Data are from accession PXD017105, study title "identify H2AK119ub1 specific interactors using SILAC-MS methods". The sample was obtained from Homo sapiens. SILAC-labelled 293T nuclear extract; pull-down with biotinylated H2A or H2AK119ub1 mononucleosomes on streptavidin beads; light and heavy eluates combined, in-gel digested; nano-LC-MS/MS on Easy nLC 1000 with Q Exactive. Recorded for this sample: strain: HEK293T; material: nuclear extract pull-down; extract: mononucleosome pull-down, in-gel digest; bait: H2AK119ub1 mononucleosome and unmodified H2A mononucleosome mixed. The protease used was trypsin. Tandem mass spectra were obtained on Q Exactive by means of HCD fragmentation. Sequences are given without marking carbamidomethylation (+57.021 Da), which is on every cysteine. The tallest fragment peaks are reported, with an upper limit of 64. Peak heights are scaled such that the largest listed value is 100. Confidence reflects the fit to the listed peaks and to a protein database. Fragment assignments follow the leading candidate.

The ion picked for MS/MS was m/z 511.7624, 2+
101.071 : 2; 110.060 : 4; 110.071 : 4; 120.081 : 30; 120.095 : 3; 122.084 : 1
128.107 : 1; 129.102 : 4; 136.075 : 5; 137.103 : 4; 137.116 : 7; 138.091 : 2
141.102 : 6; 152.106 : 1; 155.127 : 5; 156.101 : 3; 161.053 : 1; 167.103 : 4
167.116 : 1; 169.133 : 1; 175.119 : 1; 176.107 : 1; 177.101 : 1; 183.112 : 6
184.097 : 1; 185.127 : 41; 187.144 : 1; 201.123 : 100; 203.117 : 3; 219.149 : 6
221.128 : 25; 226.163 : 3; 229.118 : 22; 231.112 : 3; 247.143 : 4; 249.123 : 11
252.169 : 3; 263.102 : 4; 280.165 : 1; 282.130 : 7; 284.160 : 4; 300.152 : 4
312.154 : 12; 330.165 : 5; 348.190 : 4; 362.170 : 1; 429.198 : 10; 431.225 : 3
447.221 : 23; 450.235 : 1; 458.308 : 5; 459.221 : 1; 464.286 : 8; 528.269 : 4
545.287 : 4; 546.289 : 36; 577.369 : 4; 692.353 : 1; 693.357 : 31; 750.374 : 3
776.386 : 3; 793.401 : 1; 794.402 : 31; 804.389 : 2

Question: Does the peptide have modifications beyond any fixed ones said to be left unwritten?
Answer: Yes. The peptide carries the following: a heavy SILAC label on R8.

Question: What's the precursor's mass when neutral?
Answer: The calculation (m/z − 1.00728) × 2 returns 1021.510 Da.

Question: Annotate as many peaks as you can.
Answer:
a2	201.123
y1	185.127
y4	546.289
y6	794.402
y5	693.357
Imm-F	120.081
internal TF-CO	221.128
y3	447.221
b2	229.118
b3-H2O	312.154
internal TF	249.123
internal FV-CO	219.149
b3	330.165
internal FV	247.143
internal FD	263.102
y2	300.152
internal TFV	348.190
internal TF-H2O	231.112
y6-H2O	776.386
b4-H2O	459.221
internal VFD	362.170
y1-H2O	167.116

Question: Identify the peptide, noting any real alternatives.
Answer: DLTFVFDR[Label:13C(6)15N(4)]
Posterior probability: 99%

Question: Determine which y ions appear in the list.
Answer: y1, y2, y3, y4, y5 and y6.

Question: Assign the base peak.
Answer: That peak, m/z 201.123, is a2: the first 2 residues (DL), charge 1+, minus CO.

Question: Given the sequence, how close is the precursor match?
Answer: By calculation the m/z is 511.7627, which means an error of -0.6 ppm.